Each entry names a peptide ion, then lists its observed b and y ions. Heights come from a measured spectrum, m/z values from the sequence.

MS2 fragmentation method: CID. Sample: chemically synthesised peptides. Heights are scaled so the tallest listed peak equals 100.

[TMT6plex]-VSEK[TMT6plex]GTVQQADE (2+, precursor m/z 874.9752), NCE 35
1420.712,5 [y11+]
1287.767,5 [b8+]
1204.637,3 [y9+]
1159.709,9 [b7+]
1060.640,4 [b6+]
959.593,2 [b5+]
902.571,3 [b4+]
801.449,100 [b11++]
743.935,25 [b10++]
708.417,35 [b9++]
644.387,18 [b8++]
580.358,6 [b7++]
545.313,4 [b3+]
530.824,5 [b6++]
329.239,2 [b1+]

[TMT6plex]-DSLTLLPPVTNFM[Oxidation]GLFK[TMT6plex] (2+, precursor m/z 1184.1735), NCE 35
1721.986,1 [y13+]
1608.902,8 [y12+]
1495.818,88 [y11+]
1398.765,3 [y10+]
1301.713,1 [y9+]
1202.644,2 [y8+]
1165.703,2 [b9+]
1101.596,3 [y7+]
987.553,1 [y6+]
969.582,3 [b7+]
872.529,100 [b6+]
759.445,45 [b5+]
748.413,4 [y11++]
699.886,1 [y10++]
693.450,2 [y4+]
646.361,13 [b4+]
545.313,4 [b3+]
523.344,1 [y2+]
432.229,3 [b2+]
345.197,1 [b1+]

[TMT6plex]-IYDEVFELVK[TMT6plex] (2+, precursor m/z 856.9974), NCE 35
1370.740,37 [y9+]
1337.719,28 [b9+]
1238.651,27 [b8+]
1207.677,16 [y8+]
1125.567,36 [b7+]
1092.650,70 [y7+]
996.524,18 [b6+]
963.608,22 [y6+]
864.539,26 [y5+]
849.456,16 [b5+]
750.387,40 [b4+]
717.471,19 [y4+]
621.345,100 [b3+]
604.342,4 [y8++]
588.428,35 [y3+]
506.318,11 [b2+]
475.344,26 [y2+]
376.276,44 [y1+]
343.254,21 [b1+]

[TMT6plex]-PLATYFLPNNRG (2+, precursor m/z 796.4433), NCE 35
1360.746,3 [b10+]
1265.664,14 [y11+]
1246.703,5 [b9+]
1152.580,52 [y10+]
1081.542,74 [y9+]
1035.608,100 [b7+]
980.495,45 [y8+]
922.524,84 [b6+]
817.432,42 [y7+]
775.455,44 [b5+]
758.927,59 [b11++]
670.363,33 [y6+]
633.336,2 [y11++]
612.392,31 [b4+]
576.793,1 [y10++]
557.279,73 [y5+]
541.275,7 [y9++]
511.344,47 [b3+]
460.226,2 [y4+]
440.307,46 [b2+]
409.219,1 [y7++]
346.183,3 [y3+]
327.223,3 [b1+]

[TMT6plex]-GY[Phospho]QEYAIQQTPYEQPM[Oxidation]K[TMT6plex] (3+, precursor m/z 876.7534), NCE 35
1494.746,2 [y10+]
1491.672,33 [b10+]
1390.624,19 [b9+]
1366.687,7 [y9+]
1262.566,30 [b8+]
1238.629,19 [y8+]
1171.534,6 [y16++]
1137.581,98 [y7+]
1134.507,74 [b7+]
1050.020,4 [y15++]
1040.528,11 [y6+]
1021.423,31 [b6+]
985.990,6 [y14++]
950.386,20 [b5+]
921.469,7 [y13++]
839.937,56 [y12++]
804.419,31 [y11++]
787.323,22 [b4+]
748.422,52 [y4+]
747.877,54 [y10++]
683.847,13 [y9++]
658.280,7 [b3+]
620.364,100 [y3+]
619.818,39 [y8++]
569.294,70 [y7++]
530.221,6 [b2+]
523.311,4 [y2+]
520.768,4 [y6++]
439.236,4 [y5++]
376.276,43 [y1+]
374.715,6 [y4++]
310.686,9 [y3++]
287.192,2 [b1+]

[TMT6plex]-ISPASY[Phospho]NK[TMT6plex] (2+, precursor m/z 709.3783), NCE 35
1075.502,53 [y7+]
1042.481,13 [b7+]
988.470,100 [y6+]
928.438,1 [b6+]
891.417,27 [y5+]
820.380,14 [y4+]
733.348,4 [y3+]
685.408,12 [b5+]
598.376,12 [b4+]
538.255,4 [y7++]
527.339,9 [b3+]
494.739,7 [y6++]
490.319,8 [y2+]
446.212,2 [y5++]
430.286,69 [b2+]
410.694,3 [y4++]
376.276,27 [y1+]
343.254,43 [b1+]

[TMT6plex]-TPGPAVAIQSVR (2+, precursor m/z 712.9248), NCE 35
1250.731,2 [b11+]
1151.662,2 [b10+]
1094.632,100 [y11+]
1064.630,3 [b9+]
997.579,6 [y10+]
940.557,7 [y9+]
936.572,6 [b8+]
843.505,1 [y8+]
823.488,6 [b7+]
772.468,4 [y7+]
752.450,4 [b6+]
673.399,8 [y6+]
653.382,3 [b5+]
602.362,3 [y5+]
547.819,7 [y11++]
489.278,3 [y4+]
485.292,3 [b3+]
470.782,3 [y9++]
361.219,1 [y3+]
331.218,31 [b1+]

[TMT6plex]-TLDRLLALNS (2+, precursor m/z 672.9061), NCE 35
1125.719,15 [b8+]
1014.594,15 [y9+]
1012.635,15 [b7+]
941.598,11 [b6+]
901.510,8 [y8+]
828.514,4 [b5+]
786.483,76 [y7+]
715.430,5 [b4+]
620.385,100 [b9++]
563.363,46 [b8++]
559.329,85 [b3+]
517.298,1 [y5+]
506.821,45 [b7++]
471.303,25 [b6++]
444.302,7 [b2+]
414.761,7 [b5++]
333.177,1 [y3+]
331.218,9 [b1+]
220.093,3 [y2+]

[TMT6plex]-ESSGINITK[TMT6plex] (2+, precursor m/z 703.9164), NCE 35
1048.620,81 [y8+]
1031.557,35 [b8+]
961.588,37 [y7+]
930.509,59 [b7+]
874.556,41 [y6+]
817.534,81 [y5+]
590.407,100 [y3+]
533.277,26 [b3+]
477.323,94 [y2+]
446.245,25 [b2+]
376.276,58 [y1+]
359.213,47 [b1+]

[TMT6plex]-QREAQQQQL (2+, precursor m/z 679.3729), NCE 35
1098.585,11 [b7+]
1000.517,4 [y8+]
970.527,10 [b6+]
842.468,10 [b5+]
715.373,3 [y6+]
714.410,5 [b4+]
644.336,3 [y5+]
643.372,9 [b3+]
613.826,100 [b8++]
549.796,37 [b7++]
516.278,1 [y4+]
514.330,4 [b2+]
485.767,6 [b6++]
421.738,3 [b5++]
358.229,3 [b1+]
260.160,2 [y2+]

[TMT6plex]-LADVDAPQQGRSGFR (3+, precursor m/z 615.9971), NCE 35
836.436,3 [b14++]
814.451,3 [b6+]
752.369,2 [y14++]
743.414,29 [b5+]
659.337,6 [y12++]
552.289,100 [y10++]
529.318,8 [b3+]
516.770,1 [y9++]